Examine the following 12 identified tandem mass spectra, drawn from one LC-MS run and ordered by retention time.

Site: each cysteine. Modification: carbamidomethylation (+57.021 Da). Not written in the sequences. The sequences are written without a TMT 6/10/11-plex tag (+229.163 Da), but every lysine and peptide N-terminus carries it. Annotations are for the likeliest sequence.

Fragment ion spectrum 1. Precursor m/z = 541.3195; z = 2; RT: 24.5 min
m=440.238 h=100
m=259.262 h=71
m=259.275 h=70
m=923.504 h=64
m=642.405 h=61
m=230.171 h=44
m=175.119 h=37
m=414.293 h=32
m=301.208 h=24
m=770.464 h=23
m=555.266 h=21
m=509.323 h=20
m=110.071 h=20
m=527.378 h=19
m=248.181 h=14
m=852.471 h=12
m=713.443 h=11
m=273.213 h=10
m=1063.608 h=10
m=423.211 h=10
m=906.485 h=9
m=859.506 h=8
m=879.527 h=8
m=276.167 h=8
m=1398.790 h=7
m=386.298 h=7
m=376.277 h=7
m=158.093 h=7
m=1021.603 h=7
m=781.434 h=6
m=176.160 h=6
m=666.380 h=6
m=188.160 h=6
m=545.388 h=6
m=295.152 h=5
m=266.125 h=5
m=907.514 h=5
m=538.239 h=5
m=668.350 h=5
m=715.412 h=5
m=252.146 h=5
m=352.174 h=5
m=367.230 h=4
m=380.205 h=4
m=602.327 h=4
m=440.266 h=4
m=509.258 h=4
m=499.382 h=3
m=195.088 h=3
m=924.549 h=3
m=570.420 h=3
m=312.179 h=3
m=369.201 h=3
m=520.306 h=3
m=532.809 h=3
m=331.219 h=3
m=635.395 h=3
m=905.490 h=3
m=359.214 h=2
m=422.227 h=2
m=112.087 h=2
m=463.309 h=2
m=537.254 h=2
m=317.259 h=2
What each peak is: H immonium = 110.07, R-NH3 immonium = 112.09, y1-NH3 = 158.09, y1 = 175.12, whole tag = 230.17, b1 = 367.23, p-NH3++ = 532.81, y6 = 602.33, b4 = 666.38, y7 = 715.41, a7 = 879.53, b7 = 907.51
Top candidate: HIGEIAGR
Match probability: 0.90
Alternative assignments: -
Precursor mass error: +0.2 ppm
Order not shown by the fragments: G3-E4, I5-G7

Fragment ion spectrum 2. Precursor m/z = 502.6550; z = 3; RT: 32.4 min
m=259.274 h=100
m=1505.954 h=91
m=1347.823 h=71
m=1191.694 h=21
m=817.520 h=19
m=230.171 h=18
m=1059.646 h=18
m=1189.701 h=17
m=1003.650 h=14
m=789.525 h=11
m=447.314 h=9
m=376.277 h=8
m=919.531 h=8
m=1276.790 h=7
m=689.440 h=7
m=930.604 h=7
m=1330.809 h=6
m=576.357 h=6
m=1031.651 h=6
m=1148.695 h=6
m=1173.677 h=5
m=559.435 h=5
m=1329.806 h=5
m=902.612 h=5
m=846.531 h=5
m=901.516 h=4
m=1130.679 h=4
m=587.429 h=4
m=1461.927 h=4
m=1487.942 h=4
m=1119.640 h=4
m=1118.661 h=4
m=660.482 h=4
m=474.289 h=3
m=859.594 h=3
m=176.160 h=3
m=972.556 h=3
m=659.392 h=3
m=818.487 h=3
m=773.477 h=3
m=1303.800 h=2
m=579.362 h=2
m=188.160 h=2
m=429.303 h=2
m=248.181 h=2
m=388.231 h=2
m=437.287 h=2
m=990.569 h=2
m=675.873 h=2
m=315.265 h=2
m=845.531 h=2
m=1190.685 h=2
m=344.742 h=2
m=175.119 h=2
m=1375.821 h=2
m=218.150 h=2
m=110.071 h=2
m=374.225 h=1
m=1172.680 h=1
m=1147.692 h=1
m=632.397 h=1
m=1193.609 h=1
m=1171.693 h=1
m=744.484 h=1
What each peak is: whole tag = 230.17, b2++ = 344.74, y1 = 376.28, y2-H2O = 429.30, y2 = 447.31, a1 = 559.44, y3 = 576.36, b1 = 587.43, a2 = 660.48, y4 = 689.44, a3 = 789.53, b3 = 817.52, y5 = 818.49, y6-H2O = 901.52, a4 = 902.61, y6 = 919.53, b4 = 930.60, a5 = 1031.65, b5 = 1059.65, b6 = 1130.68, p = 1505.95
Top candidate: KTELEAK
Match probability: 0.99
Alternative assignments: -
Precursor mass error: -0.1 ppm
Order not shown by the fragments: none

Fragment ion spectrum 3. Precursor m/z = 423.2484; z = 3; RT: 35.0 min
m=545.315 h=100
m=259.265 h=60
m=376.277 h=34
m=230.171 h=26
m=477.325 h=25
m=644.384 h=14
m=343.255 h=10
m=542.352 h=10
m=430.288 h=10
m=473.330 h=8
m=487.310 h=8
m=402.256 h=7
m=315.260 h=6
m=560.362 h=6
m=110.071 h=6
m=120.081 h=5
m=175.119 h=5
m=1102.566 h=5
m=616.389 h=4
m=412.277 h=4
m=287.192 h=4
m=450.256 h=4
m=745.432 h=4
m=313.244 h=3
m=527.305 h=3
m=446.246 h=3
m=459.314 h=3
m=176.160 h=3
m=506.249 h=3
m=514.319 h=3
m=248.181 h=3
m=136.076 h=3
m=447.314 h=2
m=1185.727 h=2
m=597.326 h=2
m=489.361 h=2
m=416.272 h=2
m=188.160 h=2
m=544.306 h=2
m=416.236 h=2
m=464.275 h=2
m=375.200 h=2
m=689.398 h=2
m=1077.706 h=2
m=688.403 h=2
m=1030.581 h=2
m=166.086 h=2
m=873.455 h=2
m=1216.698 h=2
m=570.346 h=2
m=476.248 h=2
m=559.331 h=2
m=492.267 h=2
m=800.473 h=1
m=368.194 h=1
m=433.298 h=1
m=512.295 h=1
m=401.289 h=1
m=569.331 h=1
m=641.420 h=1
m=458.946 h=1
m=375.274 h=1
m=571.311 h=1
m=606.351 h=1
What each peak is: whole tag = 230.17, a1 = 315.26, b1 = 343.26, y1 = 376.28, b2-H2O = 412.28, b2 = 430.29, y2-H2O = 459.31, y2 = 477.33, b3-H2O = 527.31, b3 = 545.32, y3-CH4SO = 560.36, y3-H2O = 606.35, a4 = 616.39, b4 = 644.38
Top candidate: ISDVM[+15.9949]TK
Match probability: 0.99
Alternative assignments: -
Precursor mass error: -2.0 ppm
Order not shown by the fragments: none

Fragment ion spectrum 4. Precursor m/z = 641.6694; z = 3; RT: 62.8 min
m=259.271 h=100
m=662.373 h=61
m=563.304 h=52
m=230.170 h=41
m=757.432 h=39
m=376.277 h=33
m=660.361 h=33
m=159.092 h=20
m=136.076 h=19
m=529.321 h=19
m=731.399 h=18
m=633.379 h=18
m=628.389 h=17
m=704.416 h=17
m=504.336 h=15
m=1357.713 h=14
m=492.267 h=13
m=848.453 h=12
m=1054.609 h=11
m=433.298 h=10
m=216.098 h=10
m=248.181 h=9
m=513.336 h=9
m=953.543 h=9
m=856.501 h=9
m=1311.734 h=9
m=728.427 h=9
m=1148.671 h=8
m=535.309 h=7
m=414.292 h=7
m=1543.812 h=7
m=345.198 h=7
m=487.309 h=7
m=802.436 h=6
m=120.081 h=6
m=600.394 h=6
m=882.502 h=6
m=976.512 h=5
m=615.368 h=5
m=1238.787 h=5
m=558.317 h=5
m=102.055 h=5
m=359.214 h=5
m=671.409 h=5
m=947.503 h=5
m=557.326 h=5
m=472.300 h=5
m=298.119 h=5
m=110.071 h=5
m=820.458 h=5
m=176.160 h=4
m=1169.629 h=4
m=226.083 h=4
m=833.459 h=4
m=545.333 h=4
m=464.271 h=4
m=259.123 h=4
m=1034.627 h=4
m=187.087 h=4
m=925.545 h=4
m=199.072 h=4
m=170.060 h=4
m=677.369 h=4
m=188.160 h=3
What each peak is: E immonium = 102.06, F immonium = 120.08, W immonium = 159.09, whole tag = 230.17, b1 = 345.20, y1 = 376.28, a2 = 464.27, y2-NH3 = 487.31, b2 = 492.27, y2 = 504.34, a3 = 535.31, b3 = 563.30, y3-H2O = 615.37, y3 = 633.38, b4 = 662.37, y4 = 704.42, a5 = 820.46, y5 = 833.46, b5 = 848.45, y6 = 947.50, b6 = 976.51
Top candidate: DFAVWQNEAEQK
Match probability: 0.99
Alternative assignments: -
Precursor mass error: -3.9 ppm
Order not shown by the fragments: none

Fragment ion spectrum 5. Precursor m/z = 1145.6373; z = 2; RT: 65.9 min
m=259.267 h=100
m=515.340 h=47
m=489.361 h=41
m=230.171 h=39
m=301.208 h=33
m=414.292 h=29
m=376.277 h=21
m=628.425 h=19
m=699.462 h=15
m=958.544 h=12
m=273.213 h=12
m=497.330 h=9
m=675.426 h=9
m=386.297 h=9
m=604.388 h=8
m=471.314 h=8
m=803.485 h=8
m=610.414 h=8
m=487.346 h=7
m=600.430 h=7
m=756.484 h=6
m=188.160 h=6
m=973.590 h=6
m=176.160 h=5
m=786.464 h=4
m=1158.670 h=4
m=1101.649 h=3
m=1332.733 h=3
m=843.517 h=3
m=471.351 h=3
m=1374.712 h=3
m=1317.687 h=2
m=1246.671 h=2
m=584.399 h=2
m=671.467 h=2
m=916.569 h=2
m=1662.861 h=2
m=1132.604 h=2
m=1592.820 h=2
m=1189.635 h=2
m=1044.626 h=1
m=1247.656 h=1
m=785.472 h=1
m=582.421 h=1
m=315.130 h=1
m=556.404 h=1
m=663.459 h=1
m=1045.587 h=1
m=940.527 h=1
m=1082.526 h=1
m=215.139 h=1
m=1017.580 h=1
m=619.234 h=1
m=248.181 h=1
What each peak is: LT internal = 215.14, whole tag = 230.17, a1 = 273.21, b1 = 301.21, QAD internal = 315.13, y1 = 376.28, a2 = 386.30, b2 = 414.29, y2-H2O = 471.35, a3 = 487.35, y2 = 489.36, b3-H2O = 497.33, b3 = 515.34, a4 = 600.43, y3 = 604.39, b4-H2O = 610.41, b4 = 628.43, a5 = 671.47, y4 = 675.43, b5 = 699.46, b6 = 756.48, y5-H2O = 785.47, y5-NH3 = 786.46, y5 = 803.49, b7 = 843.52, y6 = 916.57, b8-H2O = 940.53, b8 = 958.54, y7 = 973.59, y8 = 1044.63, y9 = 1101.65, b10 = 1132.60, y10 = 1158.67, b11 = 1189.64, b13 = 1317.69, y12 = 1332.73, b14 = 1374.71, y16 = 1662.86
Top candidate: ALTIAGSDSSGGAGIQADLK
Match probability: 0.99
Alternative assignments: -
Precursor mass error: +0.8 ppm
Order not shown by the fragments: none

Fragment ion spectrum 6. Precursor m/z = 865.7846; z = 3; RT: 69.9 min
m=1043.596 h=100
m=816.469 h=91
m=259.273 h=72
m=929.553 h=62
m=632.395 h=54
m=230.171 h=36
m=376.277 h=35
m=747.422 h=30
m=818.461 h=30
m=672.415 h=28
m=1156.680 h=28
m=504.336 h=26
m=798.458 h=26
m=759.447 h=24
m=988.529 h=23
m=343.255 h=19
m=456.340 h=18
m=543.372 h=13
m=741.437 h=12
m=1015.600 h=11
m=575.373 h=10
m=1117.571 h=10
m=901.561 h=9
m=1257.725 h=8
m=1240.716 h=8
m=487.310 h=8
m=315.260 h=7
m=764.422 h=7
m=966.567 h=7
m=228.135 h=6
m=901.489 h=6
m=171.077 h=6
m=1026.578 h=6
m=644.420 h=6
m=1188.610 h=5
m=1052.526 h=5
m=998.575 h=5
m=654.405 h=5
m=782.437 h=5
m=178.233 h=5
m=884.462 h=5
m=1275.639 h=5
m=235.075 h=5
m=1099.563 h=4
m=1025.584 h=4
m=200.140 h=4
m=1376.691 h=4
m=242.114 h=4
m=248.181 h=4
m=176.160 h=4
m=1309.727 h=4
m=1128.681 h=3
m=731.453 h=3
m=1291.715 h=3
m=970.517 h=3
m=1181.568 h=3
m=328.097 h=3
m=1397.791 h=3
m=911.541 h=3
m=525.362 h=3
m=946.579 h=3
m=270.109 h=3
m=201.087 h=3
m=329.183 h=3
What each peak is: whole tag = 230.17, a1 = 315.26, b1 = 343.26, y1 = 376.28, b6-H2O = 764.42, b6 = 782.44, y5 = 884.46, b8 = 966.57
Top candidate: LGHSGTIAYEAWPVYDETK
Match probability: 0.90
Alternative assignments: -
Precursor mass error: -4.0 ppm
Order not shown by the fragments: G2-T6, I7-A8, Y9-V14, Y15-T18

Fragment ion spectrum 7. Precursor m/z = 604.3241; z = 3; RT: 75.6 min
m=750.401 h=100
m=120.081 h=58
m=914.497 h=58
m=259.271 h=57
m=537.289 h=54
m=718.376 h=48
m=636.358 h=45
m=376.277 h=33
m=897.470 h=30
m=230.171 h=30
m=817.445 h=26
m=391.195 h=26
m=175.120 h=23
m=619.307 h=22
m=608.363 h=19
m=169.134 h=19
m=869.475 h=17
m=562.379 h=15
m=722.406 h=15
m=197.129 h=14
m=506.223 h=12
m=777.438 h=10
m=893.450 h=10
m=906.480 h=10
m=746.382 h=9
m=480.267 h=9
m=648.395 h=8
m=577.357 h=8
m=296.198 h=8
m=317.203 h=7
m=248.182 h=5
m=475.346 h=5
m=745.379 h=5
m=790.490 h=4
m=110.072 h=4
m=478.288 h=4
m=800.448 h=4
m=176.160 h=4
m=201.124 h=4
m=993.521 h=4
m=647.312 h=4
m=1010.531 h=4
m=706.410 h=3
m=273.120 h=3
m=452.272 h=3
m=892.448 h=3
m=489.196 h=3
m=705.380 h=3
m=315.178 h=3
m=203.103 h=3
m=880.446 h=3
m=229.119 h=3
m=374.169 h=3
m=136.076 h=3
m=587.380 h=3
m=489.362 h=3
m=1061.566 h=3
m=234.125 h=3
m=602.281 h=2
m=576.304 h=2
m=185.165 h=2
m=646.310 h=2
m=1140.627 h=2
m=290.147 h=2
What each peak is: F immonium = 120.08, Y immonium = 136.08, PV-CO internal = 169.13, y1 = 175.12, PV internal = 197.13, LD-CO internal = 201.12, LD internal = 229.12, whole tag = 230.17, y2-NH3 = 273.12, y2 = 290.15, PVV internal = 296.20, b1 = 317.20, y3-NH3 = 374.17, y3 = 391.20, a2 = 452.27, b2 = 480.27, y4-NH3 = 489.20, y4 = 506.22, b3 = 537.29, y5-NH3 = 602.28, a4 = 608.36, y5 = 619.31, b4 = 636.36, y6 = 718.38, a5 = 722.41, b5 = 750.40, y7 = 817.45, a6 = 869.48, b6-NH3 = 880.45, b6 = 897.47, y8 = 914.50, y9 = 1061.57
Top candidate: SYGVNFPVVLDTDR
Match probability: 0.99
Alternative assignments: -
Precursor mass error: +2.2 ppm
Order not shown by the fragments: none

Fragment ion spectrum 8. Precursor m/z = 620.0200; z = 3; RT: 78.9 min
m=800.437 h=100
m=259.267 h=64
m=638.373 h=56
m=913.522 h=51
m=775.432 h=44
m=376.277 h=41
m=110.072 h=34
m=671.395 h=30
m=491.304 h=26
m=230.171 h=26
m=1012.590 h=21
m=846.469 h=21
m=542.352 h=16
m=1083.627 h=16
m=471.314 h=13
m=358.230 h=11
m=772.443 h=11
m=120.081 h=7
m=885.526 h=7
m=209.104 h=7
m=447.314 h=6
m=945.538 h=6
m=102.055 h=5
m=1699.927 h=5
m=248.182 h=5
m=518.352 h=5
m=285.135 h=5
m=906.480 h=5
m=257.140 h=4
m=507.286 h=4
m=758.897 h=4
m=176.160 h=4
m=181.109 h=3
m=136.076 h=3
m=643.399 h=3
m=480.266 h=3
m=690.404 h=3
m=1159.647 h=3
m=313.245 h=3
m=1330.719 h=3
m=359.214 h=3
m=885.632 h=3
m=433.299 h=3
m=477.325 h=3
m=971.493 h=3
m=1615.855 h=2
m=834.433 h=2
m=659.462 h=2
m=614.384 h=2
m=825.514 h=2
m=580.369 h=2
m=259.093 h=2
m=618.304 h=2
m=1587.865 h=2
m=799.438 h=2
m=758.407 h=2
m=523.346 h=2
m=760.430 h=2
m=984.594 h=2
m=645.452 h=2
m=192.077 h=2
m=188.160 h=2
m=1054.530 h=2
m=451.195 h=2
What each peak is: E immonium = 102.06, H immonium = 110.07, F immonium = 120.08, AH-CO internal = 181.11, AH internal = 209.10, whole tag = 230.17, HF-CO internal = 257.14, EE internal = 259.09, HF internal = 285.14, b1 = 358.23, y1 = 376.28, b2 = 471.31, y2 = 491.30, b3 = 542.35, y3 = 638.37, a4 = 643.40, b4 = 671.40, y4-NH3 = 758.41, a5 = 772.44, y4 = 775.43, b5 = 800.44, y5 = 846.47, a6 = 885.53, b6 = 913.52, y6 = 945.54, a7 = 984.59, b7 = 1012.59, b8 = 1083.63
Top candidate: QIAEEIVAHFDK
Match probability: 0.99
Alternative assignments: -
Precursor mass error: -1.1 ppm
Order not shown by the fragments: none

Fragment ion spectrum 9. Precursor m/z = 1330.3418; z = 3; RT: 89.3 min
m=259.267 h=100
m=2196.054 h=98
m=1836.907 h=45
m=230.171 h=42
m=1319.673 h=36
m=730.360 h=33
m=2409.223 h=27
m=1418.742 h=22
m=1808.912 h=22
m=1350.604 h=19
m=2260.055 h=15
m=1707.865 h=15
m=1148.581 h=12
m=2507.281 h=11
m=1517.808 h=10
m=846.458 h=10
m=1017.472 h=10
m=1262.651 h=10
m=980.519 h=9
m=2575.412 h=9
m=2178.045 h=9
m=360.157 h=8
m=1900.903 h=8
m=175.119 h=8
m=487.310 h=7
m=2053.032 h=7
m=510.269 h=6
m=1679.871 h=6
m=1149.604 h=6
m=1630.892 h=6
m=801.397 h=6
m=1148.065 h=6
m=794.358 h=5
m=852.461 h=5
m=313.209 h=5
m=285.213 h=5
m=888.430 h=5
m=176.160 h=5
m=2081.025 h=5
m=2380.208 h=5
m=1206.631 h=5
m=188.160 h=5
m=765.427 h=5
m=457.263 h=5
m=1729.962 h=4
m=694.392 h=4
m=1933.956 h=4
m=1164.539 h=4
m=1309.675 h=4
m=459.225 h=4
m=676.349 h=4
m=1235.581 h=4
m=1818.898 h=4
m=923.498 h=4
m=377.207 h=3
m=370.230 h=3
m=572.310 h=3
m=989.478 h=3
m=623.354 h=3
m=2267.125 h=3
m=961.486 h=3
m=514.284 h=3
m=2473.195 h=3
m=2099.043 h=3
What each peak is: y1 = 175.12, whole tag = 230.17, PFD internal = 360.16, b2-CH4SO = 370.23, b1 = 377.21, b3-CH4SO = 457.26, PFDV internal = 459.23, y4 = 510.27, b4-CH4SO = 514.28, PFDVL internal = 572.31, y5 = 623.35, y6 = 694.39, b6-CH4SO = 730.36, y7 = 765.43, b6 = 794.36, b7-CH4SO = 801.40, y8 = 852.46, b8-CH4SO = 888.43, y9 = 923.50, y10 = 980.52, b9-CH4SO = 1017.47, b10-CH4SO = 1164.54, b11-CH4SO = 1235.58, y14 = 1262.65, y15 = 1319.67, b12-CH4SO = 1350.60, y16 = 1418.74, y17 = 1517.81, y18 = 1630.89, b13-CH4SO = 1707.87, y19 = 1729.96, b14-CH4SO = 1836.91, b14 = 1900.90, b15-CH4SO = 1933.96, b16-CH4SO = 2081.03, b17-CH4SO = 2196.05, b17 = 2260.06, b20-CH4SO = 2507.28, y24 = 2575.41
Top candidate: M[+15.9949]GSGTDASEFADKEPFDVLVVGGGPAGASAAIYTAR
Match probability: 0.99
Alternative assignments: -
Precursor mass error: +2.7 ppm
Order not shown by the fragments: G2-D6, A7-D12, K13-E14, P15-D17, G23-A26, Y33-A35

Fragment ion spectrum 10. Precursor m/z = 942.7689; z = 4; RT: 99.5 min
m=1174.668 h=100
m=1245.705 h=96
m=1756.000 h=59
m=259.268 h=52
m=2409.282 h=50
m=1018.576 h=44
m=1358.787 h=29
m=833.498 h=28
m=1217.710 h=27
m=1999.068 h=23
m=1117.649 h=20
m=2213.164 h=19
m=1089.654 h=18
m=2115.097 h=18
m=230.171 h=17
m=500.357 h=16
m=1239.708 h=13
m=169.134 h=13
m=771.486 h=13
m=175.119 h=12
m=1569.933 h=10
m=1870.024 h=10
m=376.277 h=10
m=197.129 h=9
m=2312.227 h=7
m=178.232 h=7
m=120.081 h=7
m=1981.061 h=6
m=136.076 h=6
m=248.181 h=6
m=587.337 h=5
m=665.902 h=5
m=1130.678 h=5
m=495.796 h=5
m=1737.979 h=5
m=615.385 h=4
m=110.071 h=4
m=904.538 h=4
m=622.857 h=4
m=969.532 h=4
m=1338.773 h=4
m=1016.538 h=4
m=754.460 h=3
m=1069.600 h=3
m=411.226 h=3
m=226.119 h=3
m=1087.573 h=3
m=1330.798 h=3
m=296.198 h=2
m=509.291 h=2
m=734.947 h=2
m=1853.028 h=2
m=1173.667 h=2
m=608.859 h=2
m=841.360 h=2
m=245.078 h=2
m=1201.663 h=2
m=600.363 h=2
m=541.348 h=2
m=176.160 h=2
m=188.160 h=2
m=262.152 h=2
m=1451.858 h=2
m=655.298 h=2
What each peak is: PV-CO internal = 169.13, y1 = 175.12, PV internal = 197.13, whole tag = 230.17, DE internal = 245.08, PVV internal = 296.20, PVVD internal = 411.23, y4 = 500.36, y10++ = 600.36, y5 = 615.39, PVVDED internal = 655.30, y13++ = 734.95, y6-NH3 = 754.46, y6 = 771.49, b3 = 833.50, b4 = 904.54, b5 = 1018.58, y9-NH3 = 1069.60, a6 = 1089.65, b6 = 1117.65, b7 = 1174.67, a8 = 1217.71, y11-NH3 = 1239.71, b8 = 1245.71, a9 = 1330.80, y12-NH3 = 1338.77, b9 = 1358.79, y13-NH3 = 1451.86, y14 = 1569.93, y16-H2O = 1737.98, y16 = 1756.00, y17-H2O = 1853.03, y19 = 2115.10
Top candidate: MKDANVGAIPVVDEDGETLVGIVTDRDLVLR
Match probability: 0.99
Alternative assignments: -
Precursor mass error: -2.1 ppm
Order not shown by the fragments: M1-D3, P10-V12, D13-D15, G16-E17, L19-G21, I22-D25, L28-L30

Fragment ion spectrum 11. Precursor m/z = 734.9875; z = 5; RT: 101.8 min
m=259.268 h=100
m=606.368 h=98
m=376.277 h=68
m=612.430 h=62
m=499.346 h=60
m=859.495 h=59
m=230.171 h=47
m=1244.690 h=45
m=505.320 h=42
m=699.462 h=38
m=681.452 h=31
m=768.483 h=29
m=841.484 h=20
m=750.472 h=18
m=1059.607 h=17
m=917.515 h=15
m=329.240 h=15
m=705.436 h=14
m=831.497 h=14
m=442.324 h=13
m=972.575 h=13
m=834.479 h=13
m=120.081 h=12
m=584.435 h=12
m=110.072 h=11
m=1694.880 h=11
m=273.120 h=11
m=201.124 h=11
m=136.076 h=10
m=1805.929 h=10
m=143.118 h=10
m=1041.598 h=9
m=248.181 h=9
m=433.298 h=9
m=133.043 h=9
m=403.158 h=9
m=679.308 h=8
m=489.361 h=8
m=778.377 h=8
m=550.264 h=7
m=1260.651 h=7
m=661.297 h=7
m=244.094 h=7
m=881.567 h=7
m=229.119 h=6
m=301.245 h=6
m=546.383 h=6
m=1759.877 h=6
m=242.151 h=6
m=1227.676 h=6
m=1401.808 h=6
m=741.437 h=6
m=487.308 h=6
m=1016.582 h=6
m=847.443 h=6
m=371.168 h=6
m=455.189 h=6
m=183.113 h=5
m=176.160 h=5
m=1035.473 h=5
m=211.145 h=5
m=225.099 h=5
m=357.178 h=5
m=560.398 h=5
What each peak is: H immonium = 110.07, C(cam) immonium = 133.04, IS-H2O internal = 183.11, IS internal = 201.12, PL internal = 211.15, SH internal = 225.10, LD internal = 229.12, whole tag = 230.17, AGI internal = 242.15, DQ internal = 244.09, SNA internal = 273.12, a1 = 301.25, b1 = 329.24, LDQ internal = 357.18, y1 = 376.28, b2 = 442.32, y2-H2O = 487.31, b3 = 499.35, y2 = 505.32, PLSHD internal = 550.26, a4 = 584.44, y3 = 606.37, b4 = 612.43, PLSHDE internal = 679.31, b5-H2O = 681.45, b5 = 699.46, y4 = 705.44, a6 = 831.50, y5 = 834.48, b6-H2O = 841.48, b6 = 859.50, y6-CH4SO = 917.52, b7 = 972.58, y7-CH4SO = 1016.58, b8-H2O = 1041.60, b8 = 1059.61, b10 = 1244.69, y9-CH4SO = 1260.65, y13-CH4SO = 1694.88
Top candidate: VLGISCISNAAAGILDQPLSHDEVM[+15.9949]EVTEK
Match probability: 0.90
Alternative assignments: -
Precursor mass error: +0.3 ppm
Order not shown by the fragments: N9-A10, A11-M25

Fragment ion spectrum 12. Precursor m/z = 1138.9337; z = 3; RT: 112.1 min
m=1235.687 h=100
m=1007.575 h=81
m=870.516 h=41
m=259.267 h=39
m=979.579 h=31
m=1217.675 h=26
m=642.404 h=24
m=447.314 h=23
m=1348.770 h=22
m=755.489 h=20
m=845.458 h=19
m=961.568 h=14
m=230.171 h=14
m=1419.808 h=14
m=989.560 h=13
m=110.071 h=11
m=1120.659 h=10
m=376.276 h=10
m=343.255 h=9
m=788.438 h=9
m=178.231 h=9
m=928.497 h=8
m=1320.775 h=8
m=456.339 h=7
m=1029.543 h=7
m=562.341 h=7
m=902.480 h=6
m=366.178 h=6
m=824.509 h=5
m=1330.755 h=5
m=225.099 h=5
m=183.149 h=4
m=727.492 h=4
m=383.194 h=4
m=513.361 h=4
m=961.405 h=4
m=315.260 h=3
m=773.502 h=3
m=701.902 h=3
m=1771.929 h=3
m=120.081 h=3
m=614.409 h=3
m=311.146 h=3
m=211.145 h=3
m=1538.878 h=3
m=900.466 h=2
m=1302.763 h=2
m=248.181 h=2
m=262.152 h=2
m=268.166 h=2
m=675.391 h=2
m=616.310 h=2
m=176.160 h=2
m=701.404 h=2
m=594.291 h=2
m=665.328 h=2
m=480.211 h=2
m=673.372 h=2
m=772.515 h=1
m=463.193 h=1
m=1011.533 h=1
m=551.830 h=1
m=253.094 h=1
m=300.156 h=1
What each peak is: H immonium = 110.07, F immonium = 120.08, whole tag = 230.17, PIG internal = 268.17, IGE internal = 300.16, a1 = 315.26, b1 = 343.26, HID internal = 366.18, y1 = 376.28, PIGD internal = 383.19, y2 = 447.31, b2 = 456.34, b3 = 513.36, b8-NH3++ = 551.83, y3 = 562.34, a4 = 614.41, b4 = 642.40, y4-H2O = 673.37, b11-NH3++ = 701.40, a5 = 727.49, b5 = 755.49, y5 = 788.44, y6 = 845.46, y7-CH4SO = 928.50, b7-NH3 = 989.56, y8-CH4SO = 1029.54, b9-NH3 = 1217.68, b10-NH3 = 1330.76
Top candidate: LIGELNHIDLAFLPIGDNFTM[+15.9949]GPEDAK
Match probability: 0.90
Alternative assignments: -
Precursor mass error: -4.5 ppm
Order not shown by the fragments: N6-M21, P23-E24

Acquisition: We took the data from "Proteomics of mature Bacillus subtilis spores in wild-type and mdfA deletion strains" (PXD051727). The biological source of the sample is Bacillus subtilis PY79. enzyme=trypsin. The instrument used was Orbitrap Fusion.